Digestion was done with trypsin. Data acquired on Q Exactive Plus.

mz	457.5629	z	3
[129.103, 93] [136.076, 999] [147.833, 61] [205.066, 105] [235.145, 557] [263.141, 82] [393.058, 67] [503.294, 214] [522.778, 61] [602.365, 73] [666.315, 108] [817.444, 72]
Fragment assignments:
y1-H2O 129.103
imm. Y 136.076
internal M[+15.9949]G 205.066
a2 235.145
b2 263.141
y4 503.294
y5 602.365
y8 817.444
Rank 1: YVM[+15.9949]GSGSAVNNKK
Posterior probability: 0.90
PTMs: oxidation on M3
Precursor error: +0.6 ppm
Matched intensity: 88%
Backbone bonds with an ion: 4 of 12
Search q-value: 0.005
Protein's organism: Plasmodium berghei
Order not shown by the fragments: Y1-V2, M3-S5, G6-A8, N10-K13